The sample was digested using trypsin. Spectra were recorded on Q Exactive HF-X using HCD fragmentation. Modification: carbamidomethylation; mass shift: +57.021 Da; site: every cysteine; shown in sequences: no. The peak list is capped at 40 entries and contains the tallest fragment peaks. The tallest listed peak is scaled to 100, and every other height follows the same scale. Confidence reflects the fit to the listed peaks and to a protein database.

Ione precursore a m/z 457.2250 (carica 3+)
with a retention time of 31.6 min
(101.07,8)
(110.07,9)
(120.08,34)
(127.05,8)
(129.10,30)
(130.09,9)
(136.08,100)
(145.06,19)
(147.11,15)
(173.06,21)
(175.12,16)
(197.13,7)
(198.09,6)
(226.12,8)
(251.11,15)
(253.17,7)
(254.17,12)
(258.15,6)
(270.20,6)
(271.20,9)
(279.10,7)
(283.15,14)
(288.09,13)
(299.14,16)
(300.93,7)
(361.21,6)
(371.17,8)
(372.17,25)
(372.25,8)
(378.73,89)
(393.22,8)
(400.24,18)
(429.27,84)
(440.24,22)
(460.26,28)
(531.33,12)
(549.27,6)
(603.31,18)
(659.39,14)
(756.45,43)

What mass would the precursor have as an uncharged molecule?
Result 1368.653 Da; calc: (m/z − 1.00728) × 3.

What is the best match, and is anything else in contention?
DGDYYPQEVKR (0.99)

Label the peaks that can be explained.
101.07 imm Q | 136.08 imm Y | 145.06 a2 | 173.06 b2 | 175.12 y1 | 226.12 PQ internal | 251.11 DY-CO internal | 279.10 DY internal | 288.09 b3 | 378.73 y6^2 | 460.26 y7^2 | 531.33 y4 | 659.39 y5 | 756.45 y6